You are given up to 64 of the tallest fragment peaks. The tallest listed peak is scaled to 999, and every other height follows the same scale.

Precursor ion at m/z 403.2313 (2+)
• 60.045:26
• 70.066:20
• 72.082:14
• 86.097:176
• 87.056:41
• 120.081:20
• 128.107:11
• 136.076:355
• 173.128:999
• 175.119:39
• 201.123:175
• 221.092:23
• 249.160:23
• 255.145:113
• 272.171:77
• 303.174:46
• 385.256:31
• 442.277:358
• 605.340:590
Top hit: SLYGLPR 0.99
Elemental formula: C37H60N10O10
Calculated mass: 804.4494 Da
Matched intensity: 97%
Bond coverage: 5 of 6
Precursor neutral mass: 804.448 Da
Annotated peaks:
• 60.045:26 a_1
• 70.066:20 imm. P
• 72.082:14 none
• 86.097:176 imm. L/I
• 87.056:41 none
• 120.081:20 none
• 128.107:11 none
• 136.076:355 imm. Y
• 173.128:999 a_2
• 175.119:39 y_1
• 201.123:175 b_2
• 221.092:23 internal YG
• 249.160:23 none
• 255.145:113 y_2-NH3
• 272.171:77 y_2
• 303.174:46 y_5++
• 385.256:31 y_3
• 442.277:358 y_4
• 605.340:590 y_5

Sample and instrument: Taxon: Methylocystis hydrogenophila. The sample was digested using trypsin. Run on Q Exactive.